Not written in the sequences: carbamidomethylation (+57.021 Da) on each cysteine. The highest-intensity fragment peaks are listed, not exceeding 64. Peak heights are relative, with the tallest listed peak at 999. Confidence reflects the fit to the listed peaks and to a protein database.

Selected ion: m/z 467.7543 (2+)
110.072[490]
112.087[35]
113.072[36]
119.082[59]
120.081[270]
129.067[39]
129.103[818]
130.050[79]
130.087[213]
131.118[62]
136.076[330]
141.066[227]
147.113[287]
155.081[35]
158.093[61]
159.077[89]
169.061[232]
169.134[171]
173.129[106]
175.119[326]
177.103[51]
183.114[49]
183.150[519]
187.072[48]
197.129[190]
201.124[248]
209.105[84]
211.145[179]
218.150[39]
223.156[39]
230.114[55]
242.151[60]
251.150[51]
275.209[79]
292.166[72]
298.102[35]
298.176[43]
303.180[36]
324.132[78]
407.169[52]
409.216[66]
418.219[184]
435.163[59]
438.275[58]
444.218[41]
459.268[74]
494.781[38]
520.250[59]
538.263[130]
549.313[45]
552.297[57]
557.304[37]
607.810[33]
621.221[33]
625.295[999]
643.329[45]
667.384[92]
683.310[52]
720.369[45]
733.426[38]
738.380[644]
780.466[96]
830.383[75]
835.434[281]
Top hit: VPLSAYER
Confidence in the match: confident, 99%
Mass error: +2.2 ppm
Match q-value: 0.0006
Source protein: Serine/arginine repetitive matrix protein 2 (SRRM2, Q9UQ35)
Observed mass: 933.494 Da
Residues whose order the peaks leave open: A5-E7
Ion assignments:
110.072[490] n/a
112.087[35] immonium R-NH3
113.072[36] n/a
119.082[59] n/a
120.081[270] n/a
129.067[39] n/a
129.103[818] n/a
130.050[79] n/a
130.087[213] n/a
131.118[62] n/a
136.076[330] immonium Y
141.066[227] n/a
147.113[287] n/a
155.081[35] n/a
158.093[61] y1-NH3
159.077[89] n/a
169.061[232] n/a
169.134[171] a2
173.129[106] n/a
175.119[326] y1
177.103[51] n/a
183.114[49] n/a
183.150[519] n/a
187.072[48] n/a
197.129[190] b2
201.124[248] n/a
209.105[84] n/a
211.145[179] n/a
218.150[39] n/a
223.156[39] n/a
230.114[55] n/a
242.151[60] n/a
251.150[51] n/a
275.209[79] n/a
292.166[72] n/a
298.102[35] n/a
298.176[43] int. PLS
303.180[36] n/a
324.132[78] n/a
407.169[52] n/a
409.216[66] y7-H2O²⁺
418.219[184] y7²⁺
435.163[59] n/a
438.275[58] n/a
444.218[41] n/a
459.268[74] n/a
494.781[38] n/a
520.250[59] y4-H2O
538.263[130] y4
549.313[45] n/a
552.297[57] n/a
557.304[37] n/a
607.810[33] n/a
621.221[33] n/a
625.295[999] y5
643.329[45] n/a
667.384[92] n/a
683.310[52] n/a
720.369[45] y6-H2O
733.426[38] n/a
738.380[644] y6
780.466[96] n/a
830.383[75] n/a
835.434[281] y7

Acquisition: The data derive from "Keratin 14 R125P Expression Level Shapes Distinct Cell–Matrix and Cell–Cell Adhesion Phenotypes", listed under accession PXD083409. The material is from Homo sapiens. Enzymatic digestion was performed using trypsin. Acquisition was done on Q Exactive HF.